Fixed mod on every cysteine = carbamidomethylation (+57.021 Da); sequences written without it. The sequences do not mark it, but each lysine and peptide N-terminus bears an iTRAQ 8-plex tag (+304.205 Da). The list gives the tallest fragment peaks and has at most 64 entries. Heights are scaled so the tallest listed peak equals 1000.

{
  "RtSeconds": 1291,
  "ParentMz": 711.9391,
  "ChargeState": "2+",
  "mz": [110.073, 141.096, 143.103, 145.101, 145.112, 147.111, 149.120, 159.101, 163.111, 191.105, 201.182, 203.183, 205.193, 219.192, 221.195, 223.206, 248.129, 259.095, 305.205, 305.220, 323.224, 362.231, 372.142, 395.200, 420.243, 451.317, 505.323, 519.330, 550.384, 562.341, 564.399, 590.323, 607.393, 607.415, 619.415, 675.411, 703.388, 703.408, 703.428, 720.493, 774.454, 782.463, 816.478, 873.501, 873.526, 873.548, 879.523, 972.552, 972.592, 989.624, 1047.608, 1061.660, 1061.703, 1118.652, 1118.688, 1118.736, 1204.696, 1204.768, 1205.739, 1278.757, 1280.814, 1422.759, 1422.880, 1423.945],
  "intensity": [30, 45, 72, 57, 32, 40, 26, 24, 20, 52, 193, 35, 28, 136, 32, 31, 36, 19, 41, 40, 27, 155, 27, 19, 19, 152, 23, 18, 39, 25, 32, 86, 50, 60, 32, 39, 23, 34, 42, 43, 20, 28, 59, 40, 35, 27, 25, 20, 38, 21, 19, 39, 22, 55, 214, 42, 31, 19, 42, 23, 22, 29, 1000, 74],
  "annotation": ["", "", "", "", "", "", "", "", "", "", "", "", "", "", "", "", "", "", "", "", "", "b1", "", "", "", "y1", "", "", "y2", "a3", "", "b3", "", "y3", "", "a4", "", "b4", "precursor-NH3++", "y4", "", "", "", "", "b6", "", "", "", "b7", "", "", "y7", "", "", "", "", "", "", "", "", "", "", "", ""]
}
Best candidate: GPMLLGVK - secure
PTMs: only the fixed ones
Molecular formula: C51[13C]14H115N15[15N]2O15S
Calculated monoisotopic mass: 1421.8890 Da
Backbone bonds with an ion: 6 of 7
Measured neutral mass: 1421.864 Da
Residues the ladder does not order: P2-M3

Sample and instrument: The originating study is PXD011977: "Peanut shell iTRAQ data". Organism: Arachis hypogaea. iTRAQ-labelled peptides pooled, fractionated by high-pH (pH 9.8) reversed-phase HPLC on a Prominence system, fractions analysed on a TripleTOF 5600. The sample: run type: fraction series; material: shell; extract: high-pH reversed-phase peptide fraction; itraq channels: mixed treatment conditions. The proteins were cleaved with trypsin. Measurements were performed with TripleTOF 5600 as the instrument.